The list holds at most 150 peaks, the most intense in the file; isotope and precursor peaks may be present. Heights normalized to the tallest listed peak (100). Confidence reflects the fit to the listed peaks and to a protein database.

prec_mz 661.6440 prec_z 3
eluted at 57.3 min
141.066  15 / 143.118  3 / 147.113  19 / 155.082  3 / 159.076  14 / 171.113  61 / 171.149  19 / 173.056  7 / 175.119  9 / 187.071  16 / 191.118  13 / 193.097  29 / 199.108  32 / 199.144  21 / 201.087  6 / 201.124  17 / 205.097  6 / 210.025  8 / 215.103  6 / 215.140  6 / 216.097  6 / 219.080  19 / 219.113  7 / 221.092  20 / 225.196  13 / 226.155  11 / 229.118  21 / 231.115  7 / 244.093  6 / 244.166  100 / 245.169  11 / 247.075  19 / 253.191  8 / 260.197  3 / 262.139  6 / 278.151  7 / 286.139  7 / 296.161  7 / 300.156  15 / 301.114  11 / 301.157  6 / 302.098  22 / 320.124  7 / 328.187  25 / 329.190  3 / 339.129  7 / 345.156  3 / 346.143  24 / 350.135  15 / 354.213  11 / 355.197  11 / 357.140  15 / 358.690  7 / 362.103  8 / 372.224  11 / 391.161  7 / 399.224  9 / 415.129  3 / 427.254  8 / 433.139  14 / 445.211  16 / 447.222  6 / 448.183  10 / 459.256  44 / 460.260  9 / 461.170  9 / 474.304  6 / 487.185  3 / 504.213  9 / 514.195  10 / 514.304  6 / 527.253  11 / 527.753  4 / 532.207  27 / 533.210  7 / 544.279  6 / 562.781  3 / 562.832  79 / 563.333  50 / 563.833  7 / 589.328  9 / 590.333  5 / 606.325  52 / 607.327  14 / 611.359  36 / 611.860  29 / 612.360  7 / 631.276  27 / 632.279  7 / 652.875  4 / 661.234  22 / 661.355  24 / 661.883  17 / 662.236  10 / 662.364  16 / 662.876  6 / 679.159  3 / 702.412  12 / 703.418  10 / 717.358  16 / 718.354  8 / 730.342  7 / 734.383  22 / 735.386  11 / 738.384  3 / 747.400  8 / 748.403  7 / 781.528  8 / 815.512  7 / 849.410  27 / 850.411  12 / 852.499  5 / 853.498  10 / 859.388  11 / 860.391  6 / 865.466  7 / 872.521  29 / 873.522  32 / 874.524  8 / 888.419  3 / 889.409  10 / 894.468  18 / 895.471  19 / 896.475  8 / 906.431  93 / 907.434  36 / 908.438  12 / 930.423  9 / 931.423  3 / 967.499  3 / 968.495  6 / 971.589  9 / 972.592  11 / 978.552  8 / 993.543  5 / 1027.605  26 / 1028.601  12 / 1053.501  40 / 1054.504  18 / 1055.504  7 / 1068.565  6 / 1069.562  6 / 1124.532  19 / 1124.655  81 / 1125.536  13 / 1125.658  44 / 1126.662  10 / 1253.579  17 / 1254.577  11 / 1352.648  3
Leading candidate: ADN(+0.98)MVVVEAFGDQFSQPK [98%]
Modifications: deamidation on N3; Chemical formula: C87H131N21O30S; Calculated monoisotopic mass: 1981.9091 Da; Mass error: +0.5 ppm; Explained intensity: 46%; Bond coverage: 16 of 17; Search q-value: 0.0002; Source protein: Large ribosomal subunit protein uL4 (rplD, P73319); Position in protein: 118-135; Species: Synechocystis sp.
Fragment ions:
244.166  y2
906.431  y8
606.325  y5
459.256  y4
1053.501  y9
907.434  y8 13C
631.276  b6
849.410  y7
532.207  b5
328.187  internal VVE
346.143  internal N(+0.98)MV
734.383  y6
302.098  b3
147.113  y1
1124.532  y10
1054.504  y9 13C
1253.579  y11
445.211  internal N(+0.98)MVV
187.071  b2
717.358  y6-NH3
300.156  internal VEA
607.327  y5 13C
159.076  a2
433.139  b4
1125.536  y10 13C
850.411  y7 13C
908.438  y8 13C2
245.169  y2 13C
355.197  y3-NH3
735.386  y6 13C
226.155  y2-H2O
859.388  b8
301.114  internal GDQ
354.213  y3-H2O
1254.577  y11 13C
372.224  y3
527.253  y9^2
889.409  y8-NH3
514.195  b5-H2O
448.183  internal FGDQ
461.170  internal DN(+0.98)MV
399.224  internal VVEA
930.423  b9
460.260  y4 13C
504.213  a5
362.103  internal DN(+0.98)M
427.254  internal VVVE
533.210  b5 13C
320.124  internal FGD
632.279  b6 13C
730.342  b7
1055.504  y9 13C2
391.161  internal DQF
358.690  y6-H2O^2
301.157  internal VEA 13C
447.222  internal VEAF
860.391  b8 13C
527.753  y9^2 13C
329.190  internal VVE 13C
415.129  b4-H2O
888.419  y8-H2O
1352.648  y12
931.423  b9 13C

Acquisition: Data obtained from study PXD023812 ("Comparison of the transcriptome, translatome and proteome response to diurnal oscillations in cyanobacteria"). Sample: Synechocystis sp. PCC 6803 substr. GT-I. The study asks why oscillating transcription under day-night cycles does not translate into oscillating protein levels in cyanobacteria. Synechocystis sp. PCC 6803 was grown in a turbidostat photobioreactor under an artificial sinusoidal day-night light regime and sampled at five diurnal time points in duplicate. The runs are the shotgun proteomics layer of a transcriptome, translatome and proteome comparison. Sample conditions: strain: PCC 6803 substrain GT-I; material: cells; medium: BG-11; setting: turbidostat photobioreactor, artificial day-night light regime, 7% CO2. The protease used was trypsin. Measured on Q Exactive HF (HCD).